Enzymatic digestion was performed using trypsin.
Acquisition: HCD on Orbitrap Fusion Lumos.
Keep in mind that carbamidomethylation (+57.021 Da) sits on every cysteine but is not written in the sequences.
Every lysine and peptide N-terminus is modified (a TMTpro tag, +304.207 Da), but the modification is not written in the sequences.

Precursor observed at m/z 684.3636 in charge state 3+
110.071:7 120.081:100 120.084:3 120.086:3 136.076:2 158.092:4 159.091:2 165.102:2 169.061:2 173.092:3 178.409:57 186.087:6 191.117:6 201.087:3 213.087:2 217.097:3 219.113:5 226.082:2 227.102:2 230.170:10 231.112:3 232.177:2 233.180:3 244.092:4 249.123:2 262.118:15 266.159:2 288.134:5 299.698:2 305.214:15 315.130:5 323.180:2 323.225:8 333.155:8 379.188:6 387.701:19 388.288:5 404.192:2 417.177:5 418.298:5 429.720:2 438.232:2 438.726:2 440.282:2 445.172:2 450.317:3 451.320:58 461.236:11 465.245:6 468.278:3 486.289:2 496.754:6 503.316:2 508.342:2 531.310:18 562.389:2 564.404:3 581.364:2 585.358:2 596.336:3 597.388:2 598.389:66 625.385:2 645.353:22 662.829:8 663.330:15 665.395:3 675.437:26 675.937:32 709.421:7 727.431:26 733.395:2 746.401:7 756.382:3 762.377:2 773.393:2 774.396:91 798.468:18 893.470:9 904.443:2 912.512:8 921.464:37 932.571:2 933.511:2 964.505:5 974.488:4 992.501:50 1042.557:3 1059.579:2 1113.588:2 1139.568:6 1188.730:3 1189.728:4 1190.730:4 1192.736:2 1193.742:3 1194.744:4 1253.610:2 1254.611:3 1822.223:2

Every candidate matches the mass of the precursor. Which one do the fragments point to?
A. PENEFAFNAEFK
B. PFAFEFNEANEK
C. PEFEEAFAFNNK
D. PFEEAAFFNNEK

A (PENEFAFNAEFK). b and y ion matches: 14 for A, 1 for B, 2 for C and 1 for D.

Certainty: 99%
Ion assignments: immonium F = 120.081, int(NA-CO) = 158.092, int(AE-CO) = 173.092, int(NA) = 186.087, int(FA-CO) = 191.117, int(AE) = 201.087, int(FA) = 219.113, int(EN-H2O) = 226.082, int(EN) = 244.092, int(FN) = 262.118, y2++ = 299.698, cleaved tag = 305.214, int(NAE) = 315.130, int(AFN) = 333.155, int(AFNA) = 404.192, y1 = 451.320, a2 = 503.316, b2 = 531.310, y2-NH3 = 581.364, y2 = 598.389, b3 = 645.353, y3-H2O = 709.421, y3 = 727.431, a4 = 746.401, b4-H2O = 756.382, b4 = 774.396, y4 = 798.468, a5 = 893.470, b5-NH3 = 904.443, y5 = 912.512, b5 = 921.464, a6 = 964.505, b6-H2O = 974.488, b6 = 992.501, y6-NH3 = 1042.557, y6 = 1059.579, y7-NH3 = 1113.588, b7 = 1139.568, b8 = 1253.610, b8 iso1 = 1254.611